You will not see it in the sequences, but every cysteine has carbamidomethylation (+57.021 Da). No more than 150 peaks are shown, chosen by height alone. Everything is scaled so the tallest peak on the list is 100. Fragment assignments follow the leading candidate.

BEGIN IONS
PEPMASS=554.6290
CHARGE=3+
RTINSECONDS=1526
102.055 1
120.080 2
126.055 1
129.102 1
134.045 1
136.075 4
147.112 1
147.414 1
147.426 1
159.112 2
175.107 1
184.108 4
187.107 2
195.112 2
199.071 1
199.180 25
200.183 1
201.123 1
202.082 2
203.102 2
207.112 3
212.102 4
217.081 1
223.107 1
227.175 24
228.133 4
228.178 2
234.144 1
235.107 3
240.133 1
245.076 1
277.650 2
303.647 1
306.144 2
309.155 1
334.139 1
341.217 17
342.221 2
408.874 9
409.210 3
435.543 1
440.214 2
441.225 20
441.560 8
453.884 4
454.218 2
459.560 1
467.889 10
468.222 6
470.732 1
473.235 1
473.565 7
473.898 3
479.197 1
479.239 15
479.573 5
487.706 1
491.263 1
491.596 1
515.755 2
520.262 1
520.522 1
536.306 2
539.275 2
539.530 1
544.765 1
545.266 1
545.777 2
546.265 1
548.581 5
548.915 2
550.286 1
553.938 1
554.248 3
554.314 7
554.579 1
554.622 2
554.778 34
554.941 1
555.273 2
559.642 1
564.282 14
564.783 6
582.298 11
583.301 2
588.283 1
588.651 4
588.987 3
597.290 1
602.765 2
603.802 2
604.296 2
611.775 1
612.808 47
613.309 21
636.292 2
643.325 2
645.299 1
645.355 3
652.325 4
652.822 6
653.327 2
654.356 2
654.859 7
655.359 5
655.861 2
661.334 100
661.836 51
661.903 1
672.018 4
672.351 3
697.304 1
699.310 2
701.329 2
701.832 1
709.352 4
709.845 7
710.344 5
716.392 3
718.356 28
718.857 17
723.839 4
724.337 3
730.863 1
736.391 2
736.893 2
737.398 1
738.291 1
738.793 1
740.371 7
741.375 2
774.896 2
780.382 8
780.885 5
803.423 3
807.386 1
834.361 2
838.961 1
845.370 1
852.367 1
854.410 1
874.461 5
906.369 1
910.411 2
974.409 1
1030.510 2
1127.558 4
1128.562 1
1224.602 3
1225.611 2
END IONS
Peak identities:
147.11,y_1
234.14,y_2
582.30,y_5
1030.51,y_9
515.76,y_9^2+
1127.56,y_10
564.28,y_10^2+
1224.60,y_11
612.81,y_11^2+
661.33,y_12^2+
441.23,y_12^3+
718.36,y_13^2+
479.24,y_13^3+
774.90,y_14^2+
227.18,b_2
341.22,b_3
129.10,y_1-H2O
603.80,y_11-H2O^2+
604.30,y_11-NH3^2+
652.33,y_12-H2O^2+
652.82,y_12-NH3^2+
709.35,y_13-H2O^2+
709.85,y_13-NH3^2+
199.18,a_2
184.11,NP-CO internal
195.11,PP internal
212.10,NP internal
228.13,LN internal
309.16,NPP internal
546.27,PPVHD internal
200.18,a_2 M+1
228.18,b_2 M+1
342.22,b_3 M+1
441.56,y_12^3+ M+1
479.57,y_13^3+ M+1
564.78,y_10^2+ M+1
583.30,y_5 M+1
613.31,y_11^2+ M+1
653.33,y_12-NH3^2+ M+1
661.84,y_12^2+ M+1
710.34,y_13-NH3^2+ M+1
718.86,y_13^2+ M+1
1128.56,y_10 M+1
1225.61,y_11 M+1
Proposed peptide: LLNPPPPVHDPNHSK (firm)
Calculated monoisotopic mass: 1660.8685 Da
Bonds covered: 9 of 14
Observed mass: 1660.865 Da

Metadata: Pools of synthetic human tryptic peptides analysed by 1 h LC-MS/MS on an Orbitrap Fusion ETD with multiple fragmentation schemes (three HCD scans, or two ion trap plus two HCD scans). Experimental condition: run type: standard. Ions fragmented via HCD. The peptides are synthetic standards.